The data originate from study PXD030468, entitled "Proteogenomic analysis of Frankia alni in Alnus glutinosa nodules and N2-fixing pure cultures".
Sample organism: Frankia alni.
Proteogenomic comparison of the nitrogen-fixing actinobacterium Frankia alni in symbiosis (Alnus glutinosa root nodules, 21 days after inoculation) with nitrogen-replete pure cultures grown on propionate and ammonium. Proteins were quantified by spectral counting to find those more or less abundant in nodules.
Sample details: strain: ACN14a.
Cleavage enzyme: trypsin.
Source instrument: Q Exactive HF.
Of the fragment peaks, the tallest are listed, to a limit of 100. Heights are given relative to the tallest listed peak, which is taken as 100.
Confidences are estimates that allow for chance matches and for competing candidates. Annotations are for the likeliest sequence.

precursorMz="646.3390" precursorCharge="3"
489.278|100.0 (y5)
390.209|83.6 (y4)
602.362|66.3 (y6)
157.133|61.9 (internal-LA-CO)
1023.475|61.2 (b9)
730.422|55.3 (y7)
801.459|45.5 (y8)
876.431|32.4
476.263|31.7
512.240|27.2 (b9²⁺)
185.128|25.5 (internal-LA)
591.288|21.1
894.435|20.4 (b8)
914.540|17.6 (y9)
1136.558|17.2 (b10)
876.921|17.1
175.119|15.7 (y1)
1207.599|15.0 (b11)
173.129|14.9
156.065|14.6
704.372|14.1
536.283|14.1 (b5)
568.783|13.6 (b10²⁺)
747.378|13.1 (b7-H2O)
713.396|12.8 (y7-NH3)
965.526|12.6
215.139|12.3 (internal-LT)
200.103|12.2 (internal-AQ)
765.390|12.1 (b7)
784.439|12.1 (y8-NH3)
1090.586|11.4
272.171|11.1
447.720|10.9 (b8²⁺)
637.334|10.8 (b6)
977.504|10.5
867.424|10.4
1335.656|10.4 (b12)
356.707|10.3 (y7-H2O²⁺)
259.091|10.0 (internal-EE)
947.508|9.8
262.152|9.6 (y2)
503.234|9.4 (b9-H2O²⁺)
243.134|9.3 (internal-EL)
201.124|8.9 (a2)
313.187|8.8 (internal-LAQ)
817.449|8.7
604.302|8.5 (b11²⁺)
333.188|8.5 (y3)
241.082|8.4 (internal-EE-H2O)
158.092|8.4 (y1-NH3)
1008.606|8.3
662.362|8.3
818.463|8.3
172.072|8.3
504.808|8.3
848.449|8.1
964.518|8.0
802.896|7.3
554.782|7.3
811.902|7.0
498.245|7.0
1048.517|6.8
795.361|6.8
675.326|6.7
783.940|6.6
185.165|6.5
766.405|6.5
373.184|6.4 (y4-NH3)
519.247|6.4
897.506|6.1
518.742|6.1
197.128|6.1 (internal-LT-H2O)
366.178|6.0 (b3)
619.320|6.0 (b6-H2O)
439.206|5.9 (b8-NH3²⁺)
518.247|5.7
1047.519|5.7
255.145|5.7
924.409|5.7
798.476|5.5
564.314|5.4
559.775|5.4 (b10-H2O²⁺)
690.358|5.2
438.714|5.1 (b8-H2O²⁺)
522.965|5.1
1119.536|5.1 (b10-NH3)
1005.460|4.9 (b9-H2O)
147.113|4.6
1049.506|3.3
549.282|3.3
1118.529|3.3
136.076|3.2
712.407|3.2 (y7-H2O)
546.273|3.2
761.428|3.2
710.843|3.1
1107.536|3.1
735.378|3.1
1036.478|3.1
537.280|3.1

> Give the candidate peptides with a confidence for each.
VEHGLTQEELAQLVGASR (prob. 99%)

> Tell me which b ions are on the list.
b3, b5, b6, b7, b8, b9, b10, b11 and b12.

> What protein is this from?
CRP-like cAMP-activated global transcriptional regulator (FRAAL6556, Q0RBK5), residues 199 to 216.

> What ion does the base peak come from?
What appears at m/z 489.278 is y5, namely the last 5 residues (VGASR), charge 1+.

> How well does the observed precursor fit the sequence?
Calculated m/z 646.3411 implies an error of -3.2 ppm.